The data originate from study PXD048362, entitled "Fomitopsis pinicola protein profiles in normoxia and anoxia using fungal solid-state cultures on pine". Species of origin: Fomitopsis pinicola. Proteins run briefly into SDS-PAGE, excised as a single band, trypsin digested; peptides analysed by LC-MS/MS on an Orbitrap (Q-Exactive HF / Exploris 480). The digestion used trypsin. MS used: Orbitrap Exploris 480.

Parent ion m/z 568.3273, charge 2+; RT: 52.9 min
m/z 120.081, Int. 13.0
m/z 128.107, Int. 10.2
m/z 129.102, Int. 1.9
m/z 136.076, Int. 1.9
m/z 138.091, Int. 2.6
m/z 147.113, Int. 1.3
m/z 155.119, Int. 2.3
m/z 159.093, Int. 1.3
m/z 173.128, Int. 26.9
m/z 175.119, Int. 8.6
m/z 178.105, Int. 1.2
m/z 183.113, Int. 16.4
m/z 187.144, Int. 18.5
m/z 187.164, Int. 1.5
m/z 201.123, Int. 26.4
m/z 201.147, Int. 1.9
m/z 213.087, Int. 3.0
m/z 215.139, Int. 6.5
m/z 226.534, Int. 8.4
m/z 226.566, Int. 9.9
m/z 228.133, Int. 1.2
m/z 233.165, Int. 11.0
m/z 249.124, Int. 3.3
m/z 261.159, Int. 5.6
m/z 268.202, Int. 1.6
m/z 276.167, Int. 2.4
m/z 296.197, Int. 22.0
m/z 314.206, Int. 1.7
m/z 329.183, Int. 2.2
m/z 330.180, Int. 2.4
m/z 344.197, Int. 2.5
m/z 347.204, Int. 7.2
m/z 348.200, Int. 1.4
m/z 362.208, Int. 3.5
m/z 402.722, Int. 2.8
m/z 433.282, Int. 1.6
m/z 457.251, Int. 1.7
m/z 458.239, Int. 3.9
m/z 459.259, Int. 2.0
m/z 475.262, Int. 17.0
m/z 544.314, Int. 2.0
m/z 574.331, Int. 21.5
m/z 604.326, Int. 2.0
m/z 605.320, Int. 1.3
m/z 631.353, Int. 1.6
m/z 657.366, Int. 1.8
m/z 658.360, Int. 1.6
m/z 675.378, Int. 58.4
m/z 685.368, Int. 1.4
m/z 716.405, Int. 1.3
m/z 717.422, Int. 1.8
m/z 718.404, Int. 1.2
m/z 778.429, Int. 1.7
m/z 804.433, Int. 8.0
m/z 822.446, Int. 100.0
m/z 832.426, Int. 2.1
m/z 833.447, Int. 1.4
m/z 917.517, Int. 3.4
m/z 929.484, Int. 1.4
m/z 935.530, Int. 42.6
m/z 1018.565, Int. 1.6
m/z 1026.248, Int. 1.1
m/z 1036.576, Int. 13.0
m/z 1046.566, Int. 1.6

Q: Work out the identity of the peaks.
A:
120.081 immonium F
173.128 a2
175.119 y1
183.113 b2-H2O
187.144 TI-CO internal
201.123 b2
215.139 TI internal
228.133 VQ internal
233.165 IF-CO internal
249.124 FT internal
261.159 IF internal
276.167 y2
296.197 b3-H2O
314.206 b3
329.183 TVQ internal
330.180 y3-NH3
344.197 TIF-H2O internal
347.204 y3
362.208 TIF internal
402.722 y7-H2O++
457.251 y4-H2O
458.239 y4-NH3
459.259 y8-H2O++
475.262 y4
544.314 b5-H2O
574.331 y5
657.366 y6-H2O
675.378 y6
804.433 y7-H2O
822.446 y7
917.517 y8-H2O
935.530 y8
1018.565 y9-H2O
1036.576 y9

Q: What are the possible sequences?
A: VTIFTVQATR
Match probability: 99%

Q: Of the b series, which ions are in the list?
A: b2 and b3.

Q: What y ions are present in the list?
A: y1, y2, y3, y4, y5, y6, y7, y8 and y9.

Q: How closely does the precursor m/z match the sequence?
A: That is an error of +0.3 ppm, since the calculated m/z is 568.3271.